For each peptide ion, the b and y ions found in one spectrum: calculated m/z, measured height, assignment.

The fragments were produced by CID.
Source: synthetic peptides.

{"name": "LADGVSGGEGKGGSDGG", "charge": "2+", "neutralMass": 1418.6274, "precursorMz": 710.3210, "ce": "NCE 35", "peaks": [[248.088, 10, "y3"], [300.155, 60, "b3"], [335.120, 10, "y4"], [357.177, 30, "b4"], [392.141, 10, "y5"], [410.675, 30, "y10²⁺"], [449.163, 50, "y6"], [456.245, 170, "b5"], [543.277, 70, "b6"], [560.747, 10, "y14²⁺"], [577.258, 50, "y7"], [586.781, 20, "b14²⁺"], [600.299, 60, "b7"], [618.260, 140, "y15²⁺"], [634.279, 240, "y8"], [644.294, 220, "b15²⁺"], [653.779, 40, "y16²⁺"], [657.320, 30, "b8"], [672.805, 50, "b16²⁺"], [763.322, 60, "y9"], [786.363, 110, "b9"], [820.343, 140, "y10"], [843.384, 30, "b10"], [877.365, 370, "y11"], [964.397, 999, "y12"], [971.479, 130, "b11"], [1028.501, 30, "b12"], [1063.465, 30, "y13"], [1085.522, 50, "b13"], [1120.487, 70, "y14"], [1172.554, 50, "b14"], [1235.513, 50, "y15"]]}

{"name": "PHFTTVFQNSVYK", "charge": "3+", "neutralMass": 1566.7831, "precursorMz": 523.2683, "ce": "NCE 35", "peaks": [[235.119, 60, "b2"], [292.645, 10, "b5²⁺"], [310.176, 110, "y2"], [342.179, 210, "b6²⁺"], [369.693, 120, "y6²⁺"], [409.245, 50, "y3"], [415.713, 350, "b7²⁺"], [443.227, 999, "y7²⁺"], [479.743, 310, "b8²⁺"], [483.235, 30, "b4"], [492.761, 90, "y8²⁺"], [496.277, 130, "y4"], [536.764, 80, "b9²⁺"], [580.280, 80, "b10²⁺"], [584.283, 180, "b5"], [593.809, 40, "y10²⁺"], [610.320, 390, "y5"], [629.814, 130, "b11²⁺"], [667.343, 20, "y11²⁺"], [683.351, 819, "b6"], [711.346, 230, "b12²⁺"], [738.378, 440, "y6"], [830.420, 70, "b7"], [885.446, 370, "y7"], [958.478, 10, "b8"]]}

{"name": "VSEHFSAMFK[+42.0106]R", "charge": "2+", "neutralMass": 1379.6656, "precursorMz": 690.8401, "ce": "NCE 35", "peaks": [[300.642, 20, "b5²⁺"], [345.224, 50, "y2"], [445.197, 10, "b8²⁺"], [453.209, 160, "b4"], [464.739, 10, "y7²⁺"], [492.293, 190, "y3"], [533.269, 569, "y8²⁺"], [597.790, 130, "y9²⁺"], [600.278, 340, "b5"], [603.784, 20, "b10²⁺"], [623.333, 230, "y4"], [641.306, 280, "y10²⁺"], [694.370, 50, "y5"], [758.347, 90, "b7"], [781.403, 999, "y6"], [889.387, 110, "b8"], [928.471, 829, "y7"], [1036.456, 40, "b9"], [1065.530, 90, "y8"], [1194.572, 20, "y9"], [1206.561, 80, "b10"]]}

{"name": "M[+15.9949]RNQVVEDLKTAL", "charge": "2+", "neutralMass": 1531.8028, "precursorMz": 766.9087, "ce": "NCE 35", "peaks": [[304.144, 30, "b2"], [372.695, 10, "b6²⁺"], [418.187, 20, "b3"], [432.282, 90, "y4"], [444.755, 20, "y8²⁺"], [494.290, 20, "y9²⁺"], [494.729, 110, "b8²⁺"], [545.366, 340, "y5"], [546.245, 100, "b4"], [551.271, 70, "b9²⁺"], [615.340, 130, "y11²⁺"], [645.314, 180, "b5"], [660.393, 170, "y6"], [665.843, 999, "b11²⁺"], [693.391, 90, "y12²⁺"], [701.361, 599, "b12²⁺"], [744.382, 529, "b6"], [789.435, 70, "y7"], [873.425, 240, "b7"], [888.504, 40, "y8"], [987.572, 30, "y9"], [988.452, 709, "b8"], [1101.536, 729, "b9"], [1229.631, 180, "b10"]]}

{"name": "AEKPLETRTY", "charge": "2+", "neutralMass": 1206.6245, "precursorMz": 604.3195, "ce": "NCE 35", "peaks": [[329.182, 20, "b3"], [391.706, 30, "y6²⁺"], [439.230, 10, "y3"], [440.232, 40, "y7²⁺"], [463.259, 30, "b8²⁺"], [504.280, 430, "y8²⁺"], [513.783, 60, "b9²⁺"], [539.319, 20, "b5"], [540.278, 140, "y4"], [568.801, 20, "y9²⁺"], [668.361, 50, "b6"], [669.320, 60, "y5"], [782.404, 30, "y6"], [879.457, 999, "y7"], [1007.552, 20, "y8"]]}

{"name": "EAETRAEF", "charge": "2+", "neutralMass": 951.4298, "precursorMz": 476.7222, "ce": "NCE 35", "peaks": [[166.086, 999, "y1"], [201.087, 116, "b2"], [294.143, 70, "b5²⁺"], [295.129, 139, "y2"], [312.161, 139, "y5²⁺"], [330.130, 70, "b3"], [366.166, 139, "y3"], [376.682, 279, "y6²⁺"], [394.183, 697, "b7²⁺"], [412.201, 139, "y7²⁺"], [431.177, 46, "b4"], [522.267, 139, "y4"], [587.278, 116, "b5"], [623.315, 279, "y5"], [658.315, 139, "b6"], [752.357, 139, "y6"], [787.358, 279, "b7"], [823.394, 23, "y7"]]}

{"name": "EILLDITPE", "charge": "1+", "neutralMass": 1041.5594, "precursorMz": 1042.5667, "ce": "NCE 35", "peaks": [[459.245, 10, "y4"], [469.302, 20, "b4"], [584.329, 80, "b5"], [687.356, 20, "y6"], [697.413, 210, "b6"], [798.461, 999, "b7"], [800.440, 20, "y7"], [895.513, 10, "b8"]]}